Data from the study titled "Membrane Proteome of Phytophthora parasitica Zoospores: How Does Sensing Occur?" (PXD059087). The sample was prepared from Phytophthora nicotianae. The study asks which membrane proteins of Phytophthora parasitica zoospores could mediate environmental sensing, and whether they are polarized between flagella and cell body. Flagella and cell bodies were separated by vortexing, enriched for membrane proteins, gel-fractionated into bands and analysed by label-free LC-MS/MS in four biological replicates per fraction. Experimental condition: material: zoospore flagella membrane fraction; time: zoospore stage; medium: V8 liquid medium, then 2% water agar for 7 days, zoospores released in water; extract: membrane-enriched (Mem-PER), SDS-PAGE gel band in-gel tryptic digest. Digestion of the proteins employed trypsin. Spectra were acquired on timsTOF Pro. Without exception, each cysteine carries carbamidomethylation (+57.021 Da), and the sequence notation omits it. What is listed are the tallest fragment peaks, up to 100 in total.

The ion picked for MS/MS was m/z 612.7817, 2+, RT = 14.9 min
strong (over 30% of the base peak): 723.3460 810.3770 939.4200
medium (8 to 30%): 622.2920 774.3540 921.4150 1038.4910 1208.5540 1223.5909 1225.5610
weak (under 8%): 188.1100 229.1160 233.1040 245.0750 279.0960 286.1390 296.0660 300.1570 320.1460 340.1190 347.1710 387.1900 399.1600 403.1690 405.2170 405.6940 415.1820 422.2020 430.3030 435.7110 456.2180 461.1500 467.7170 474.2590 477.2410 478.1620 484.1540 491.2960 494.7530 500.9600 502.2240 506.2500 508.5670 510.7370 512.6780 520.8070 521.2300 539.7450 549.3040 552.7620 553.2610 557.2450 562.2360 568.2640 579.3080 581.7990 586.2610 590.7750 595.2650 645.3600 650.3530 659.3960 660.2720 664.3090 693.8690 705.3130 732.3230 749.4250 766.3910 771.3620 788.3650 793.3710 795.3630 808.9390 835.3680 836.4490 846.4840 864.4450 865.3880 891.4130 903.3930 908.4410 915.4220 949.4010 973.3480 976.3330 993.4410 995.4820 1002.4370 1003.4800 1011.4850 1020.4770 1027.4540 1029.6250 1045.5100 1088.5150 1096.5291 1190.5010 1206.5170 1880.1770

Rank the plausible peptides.
DAVESTFQGDR (very strong)

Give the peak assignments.
347.1710 → y3
622.2920 → y5
723.3460 → y6
810.3770 → y7
405.6940 → y7^2
939.4200 → y8
1038.4910 → y9
286.1390 → b3
415.1820 → b4
502.2240 → b5
921.4150 → y8-H2O
1020.4770 → y9-H2O
510.7370 → y9-H2O^2
732.3230 → b7-H2O
387.1900 → a4
300.1570 → int. AVE

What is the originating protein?
Delta-aminolevulinic acid dehydratase (AM587_10017375, W2LMP0), residues 210 to 220.